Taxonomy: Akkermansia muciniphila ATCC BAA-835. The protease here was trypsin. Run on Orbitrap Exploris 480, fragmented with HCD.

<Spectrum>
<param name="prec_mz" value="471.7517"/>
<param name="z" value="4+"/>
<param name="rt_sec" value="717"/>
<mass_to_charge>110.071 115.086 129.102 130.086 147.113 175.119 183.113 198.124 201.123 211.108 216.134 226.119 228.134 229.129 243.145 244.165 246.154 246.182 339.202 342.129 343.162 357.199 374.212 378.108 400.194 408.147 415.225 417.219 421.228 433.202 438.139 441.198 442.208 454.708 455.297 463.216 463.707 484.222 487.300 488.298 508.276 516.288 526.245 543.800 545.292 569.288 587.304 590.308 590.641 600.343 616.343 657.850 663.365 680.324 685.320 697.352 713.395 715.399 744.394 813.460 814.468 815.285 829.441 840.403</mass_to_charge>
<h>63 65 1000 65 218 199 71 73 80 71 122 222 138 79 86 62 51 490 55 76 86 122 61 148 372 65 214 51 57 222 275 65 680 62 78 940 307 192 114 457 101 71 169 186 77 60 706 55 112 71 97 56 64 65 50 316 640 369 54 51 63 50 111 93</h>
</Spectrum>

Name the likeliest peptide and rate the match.
#1 PQESKDLASSKPELQAR | 99%

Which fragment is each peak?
{"y1": 175.119, "a2": 198.124, "b2": 226.119, "y2-NH3": 229.129, "y2": 246.154, "b6++": 343.162, "y6++": 357.199, "y3": 374.212, "y4": 487.300, "y9++": 508.276, "y10++": 543.800, "y11++": 600.343, "y5": 616.343, "y12++": 657.850, "b6": 685.320, "y6": 713.395}

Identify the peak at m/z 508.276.
That peak, m/z 508.276, is y9++: the last 9 residues (SSKPELQAR), charge 2+.